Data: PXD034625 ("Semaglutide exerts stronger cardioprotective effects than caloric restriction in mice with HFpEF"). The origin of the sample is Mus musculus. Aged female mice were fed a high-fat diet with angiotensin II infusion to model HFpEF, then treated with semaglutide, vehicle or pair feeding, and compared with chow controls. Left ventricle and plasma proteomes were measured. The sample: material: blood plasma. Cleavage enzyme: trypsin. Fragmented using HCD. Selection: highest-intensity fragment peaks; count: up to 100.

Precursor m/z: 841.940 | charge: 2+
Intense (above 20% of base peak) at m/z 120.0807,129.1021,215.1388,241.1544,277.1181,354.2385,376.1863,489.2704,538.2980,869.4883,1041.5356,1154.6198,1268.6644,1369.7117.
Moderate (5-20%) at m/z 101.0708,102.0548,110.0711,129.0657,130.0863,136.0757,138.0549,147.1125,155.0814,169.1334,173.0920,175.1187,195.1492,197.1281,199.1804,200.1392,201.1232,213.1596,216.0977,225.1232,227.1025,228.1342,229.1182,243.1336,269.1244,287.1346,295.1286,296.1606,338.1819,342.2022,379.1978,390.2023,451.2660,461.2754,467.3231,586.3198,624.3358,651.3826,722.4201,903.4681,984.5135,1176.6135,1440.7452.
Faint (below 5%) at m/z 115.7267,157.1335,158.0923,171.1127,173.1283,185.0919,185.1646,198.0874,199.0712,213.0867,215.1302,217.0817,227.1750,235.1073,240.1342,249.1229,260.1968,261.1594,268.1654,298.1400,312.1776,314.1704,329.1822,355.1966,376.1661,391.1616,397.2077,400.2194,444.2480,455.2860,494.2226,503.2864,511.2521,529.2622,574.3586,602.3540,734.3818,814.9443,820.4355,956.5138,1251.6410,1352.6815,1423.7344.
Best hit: EIATNLGDFAISLYR
Posterior probability: 99%
Also possible: nothing close
Calculated monoisotopic mass: 1681.8675 Da; Backbone bonds with an ion: 13 of 14; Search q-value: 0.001; Neutral mass: 1681.865 Da; Specificity: one end was not made by the enzyme; Order taken from the database: E1-I2
Ion assignments: [(175.1187, "y1"), (338.1819, "y2"), (451.2660, "y3"), (538.2980, "y4"), (651.3826, "y5"), (722.4201, "y6"), (869.4883, "y7"), (984.5135, "y8"), (1041.5356, "y9"), (1154.6198, "y10"), (1268.6644, "y11"), (1369.7117, "y12"), (1440.7452, "y13"), (243.1336, "b2"), (314.1704, "b3"), (529.2622, "b5"), (158.0923, "y1-NH3"), (1251.6410, "y11-NH3"), (1352.6815, "y12-NH3"), (225.1232, "b2-H2O"), (296.1606, "b3-H2O"), (397.2077, "b4-H2O"), (511.2521, "b5-H2O"), (624.3358, "b6-H2O"), (102.0548, "a1"), (215.1388, "a2"), (155.0814, "internal AT-H2O"), (171.1127, "internal LG"), (173.0920, "internal AT"), (173.1283, "internal IS-CO"), (198.0874, "internal TN-H2O"), (200.1392, "internal NL-CO"), (201.1232, "internal IS"), (216.0977, "internal TN"), (228.1342, "internal NL"), (269.1244, "internal ATN-H2O"), (287.1346, "internal ATN"), (329.1822, "internal TNL"), (391.1616, "internal GDFA"), (400.2194, "internal IATN"), (120.0807, "imm F"), (136.0757, "imm Y")]